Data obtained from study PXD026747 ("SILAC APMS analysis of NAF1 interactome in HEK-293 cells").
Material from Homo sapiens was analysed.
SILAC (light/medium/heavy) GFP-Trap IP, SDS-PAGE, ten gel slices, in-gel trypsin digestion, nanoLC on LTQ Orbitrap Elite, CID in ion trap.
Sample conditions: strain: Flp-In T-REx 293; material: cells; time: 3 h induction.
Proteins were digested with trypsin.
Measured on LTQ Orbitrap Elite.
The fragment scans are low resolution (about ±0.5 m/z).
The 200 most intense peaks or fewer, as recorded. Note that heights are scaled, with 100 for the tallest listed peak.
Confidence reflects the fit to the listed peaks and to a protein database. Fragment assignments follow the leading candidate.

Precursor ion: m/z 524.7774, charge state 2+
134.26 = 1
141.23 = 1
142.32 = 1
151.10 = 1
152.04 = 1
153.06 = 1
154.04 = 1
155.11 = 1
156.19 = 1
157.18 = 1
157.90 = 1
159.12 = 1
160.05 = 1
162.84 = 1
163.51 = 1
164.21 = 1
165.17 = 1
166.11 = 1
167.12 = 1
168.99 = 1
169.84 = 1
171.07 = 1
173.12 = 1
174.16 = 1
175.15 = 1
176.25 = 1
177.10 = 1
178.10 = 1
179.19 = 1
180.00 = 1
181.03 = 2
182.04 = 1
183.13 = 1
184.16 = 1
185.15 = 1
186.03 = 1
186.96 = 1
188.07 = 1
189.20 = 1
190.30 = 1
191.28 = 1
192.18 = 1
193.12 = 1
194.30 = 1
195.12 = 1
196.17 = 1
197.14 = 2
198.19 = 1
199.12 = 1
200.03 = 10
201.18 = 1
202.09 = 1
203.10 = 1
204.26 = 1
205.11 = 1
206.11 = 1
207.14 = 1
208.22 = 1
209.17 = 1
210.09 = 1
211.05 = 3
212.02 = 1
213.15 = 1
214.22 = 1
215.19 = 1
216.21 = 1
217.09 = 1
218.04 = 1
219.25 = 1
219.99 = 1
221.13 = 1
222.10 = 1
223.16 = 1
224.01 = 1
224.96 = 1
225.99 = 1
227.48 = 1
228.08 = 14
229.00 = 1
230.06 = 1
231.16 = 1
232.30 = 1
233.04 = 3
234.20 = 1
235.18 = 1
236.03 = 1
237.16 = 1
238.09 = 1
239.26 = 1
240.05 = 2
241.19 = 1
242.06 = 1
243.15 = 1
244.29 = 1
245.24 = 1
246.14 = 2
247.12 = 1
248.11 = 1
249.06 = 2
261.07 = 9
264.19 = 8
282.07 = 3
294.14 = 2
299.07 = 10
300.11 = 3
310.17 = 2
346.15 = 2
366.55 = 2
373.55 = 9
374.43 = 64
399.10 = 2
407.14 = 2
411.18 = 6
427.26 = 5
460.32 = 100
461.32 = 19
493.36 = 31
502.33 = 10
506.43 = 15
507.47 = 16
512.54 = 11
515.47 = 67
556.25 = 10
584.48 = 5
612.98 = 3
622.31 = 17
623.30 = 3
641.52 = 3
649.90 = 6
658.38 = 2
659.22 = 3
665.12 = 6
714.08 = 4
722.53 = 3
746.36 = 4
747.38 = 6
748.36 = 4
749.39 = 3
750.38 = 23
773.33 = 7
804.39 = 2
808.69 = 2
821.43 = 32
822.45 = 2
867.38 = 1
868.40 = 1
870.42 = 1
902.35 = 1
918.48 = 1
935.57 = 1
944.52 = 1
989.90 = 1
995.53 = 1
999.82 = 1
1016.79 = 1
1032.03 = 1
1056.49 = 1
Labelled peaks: y1 181.03; a2 200.03; b2-NH3 211.05; b2 228.08; b3-NH3 282.07; b3 299.07; y7^2 411.18; b4 427.26; y4 493.36; prec-H2O^2 515.47; b5 556.25; y5 622.31; y5 13C 623.30; y6 750.38; y7 821.43; y7 13C 822.45
Best match: NLAQEPSQR[+6.0201], probability 0.99
Mods: a heavy SILAC label on R9 | Molecular formula: C36[13C]6H71N15O16 | Matched intensity: 38% | Protein: Lethal(2) giant larvae protein homolog 1 (LLGL1, Q15334) | Residues: 437-445 | Measured neutral mass: 1047.540 Da | Residues whose order the peaks leave open: N1-L2, P6-Q8